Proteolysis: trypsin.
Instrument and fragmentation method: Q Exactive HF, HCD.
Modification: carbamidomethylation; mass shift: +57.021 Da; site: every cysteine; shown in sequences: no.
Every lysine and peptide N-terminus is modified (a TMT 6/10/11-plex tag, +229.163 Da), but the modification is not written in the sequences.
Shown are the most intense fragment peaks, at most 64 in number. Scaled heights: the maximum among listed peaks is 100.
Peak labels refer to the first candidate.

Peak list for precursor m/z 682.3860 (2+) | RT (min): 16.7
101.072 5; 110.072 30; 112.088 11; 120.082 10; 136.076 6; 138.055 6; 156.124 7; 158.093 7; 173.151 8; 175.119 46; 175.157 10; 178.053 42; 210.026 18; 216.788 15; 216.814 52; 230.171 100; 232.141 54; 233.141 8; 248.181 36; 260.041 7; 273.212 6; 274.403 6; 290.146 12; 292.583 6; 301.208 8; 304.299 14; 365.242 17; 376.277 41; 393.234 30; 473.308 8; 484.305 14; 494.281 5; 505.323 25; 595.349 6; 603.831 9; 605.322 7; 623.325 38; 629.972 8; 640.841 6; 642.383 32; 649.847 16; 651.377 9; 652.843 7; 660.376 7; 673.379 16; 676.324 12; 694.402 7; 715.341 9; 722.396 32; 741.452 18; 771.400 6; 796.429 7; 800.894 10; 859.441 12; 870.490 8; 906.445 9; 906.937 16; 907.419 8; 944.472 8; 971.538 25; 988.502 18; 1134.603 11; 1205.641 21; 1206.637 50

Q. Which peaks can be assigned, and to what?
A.
y1 +K: 376.277
y2 +E: 505.323
y3 +H: 642.383
y4 +V: 741.452
y5 +E: 870.490
y6 +T: 971.538
b1 +Y: 393.234
b2 +T: 494.281
b3 +E: 623.325
b4 +V: 722.396
b5 +H: 859.441
b6 +E: 988.502
b3-H2O: 605.322
a1: 365.242
a4: 694.402
p-H2O 2+: 673.379
Imm-H: 110.072
Imm-Y: 136.076
whole tag: 230.171

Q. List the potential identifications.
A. YTEVHEK [99%]

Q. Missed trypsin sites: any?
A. Zero.

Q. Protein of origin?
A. Tyrosine-protein phosphatase non-receptor type 23 (Ptpn23, O88902), residues 328 to 334.

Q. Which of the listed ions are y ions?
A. y1, y2, y3, y4, y5 and y6.

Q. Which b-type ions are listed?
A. b1, b2, b3, b4, b5 and b6.